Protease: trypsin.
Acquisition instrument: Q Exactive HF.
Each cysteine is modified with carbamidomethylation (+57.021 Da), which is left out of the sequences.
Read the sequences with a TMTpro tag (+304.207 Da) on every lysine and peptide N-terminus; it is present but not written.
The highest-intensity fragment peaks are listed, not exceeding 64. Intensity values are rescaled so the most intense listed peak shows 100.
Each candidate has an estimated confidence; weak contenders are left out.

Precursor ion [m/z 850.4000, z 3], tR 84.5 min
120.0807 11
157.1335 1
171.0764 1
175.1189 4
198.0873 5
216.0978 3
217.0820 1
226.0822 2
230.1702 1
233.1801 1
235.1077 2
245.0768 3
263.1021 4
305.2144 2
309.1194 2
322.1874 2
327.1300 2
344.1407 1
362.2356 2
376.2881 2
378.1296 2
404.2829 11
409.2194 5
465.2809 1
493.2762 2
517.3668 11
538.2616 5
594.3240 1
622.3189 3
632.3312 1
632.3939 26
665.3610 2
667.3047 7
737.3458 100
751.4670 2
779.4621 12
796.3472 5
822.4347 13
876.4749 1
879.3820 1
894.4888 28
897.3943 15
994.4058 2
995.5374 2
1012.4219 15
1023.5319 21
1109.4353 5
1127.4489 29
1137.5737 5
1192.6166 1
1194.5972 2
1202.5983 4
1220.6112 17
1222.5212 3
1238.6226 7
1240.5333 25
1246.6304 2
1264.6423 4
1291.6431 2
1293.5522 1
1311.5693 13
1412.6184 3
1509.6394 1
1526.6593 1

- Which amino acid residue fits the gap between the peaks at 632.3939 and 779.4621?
  Subtraction gives 147.0682, which matches the residue mass of phenylalanine (F) (147.0684).

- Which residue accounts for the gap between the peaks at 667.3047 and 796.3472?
  The two peaks differ by 129.0425; this matches glutamate (E), residue mass 129.0426.

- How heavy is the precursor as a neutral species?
  With 1.00728 as the proton mass, (m/z − 1.00728) × 3 = 2548.178 Da.

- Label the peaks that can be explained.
  175.12: y1
322.19: y2
409.22: y3
538.26: y4
667.30: y5
796.35: y6
897.39: y7
1012.42: y8
1127.45: y9
1240.53: y10
1311.57: y11
1412.62: y12
1526.66: y13
404.28: b1
517.37: b2
632.39: b3
779.46: b4
894.49: b5
1023.53: b6
1137.57: b7
1238.62: b8
879.38: y7-H2O
994.41: y8-H2O
1109.44: y9-H2O
1222.52: y10-H2O
1293.55: y11-H2O
1509.64: y13-NH3
876.47: b5-H2O
1220.61: b8-H2O
1291.64: b9-H2O
376.29: a1
751.47: a4
995.54: a6
198.09: int. NT-H2O
216.10: int. NT
217.08: int. DT
235.11: int. SF
245.08: int. DE
263.10: int. DF
378.13: int. DFD
120.08: imm. F
305.21: cleaved tag

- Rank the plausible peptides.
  {"VIDFDENTALDDTEEESFR": 0.99}

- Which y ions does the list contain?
  y1, y2, y3, y4, y5, y6, y7, y8, y9, y10, y11, y12 and y13.

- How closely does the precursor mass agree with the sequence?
  Theoretical m/z 850.3999; mass error +0.2 ppm.

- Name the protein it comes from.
  Reticulocalbin-2 (Rcn2, Q62703), residues 133 to 151.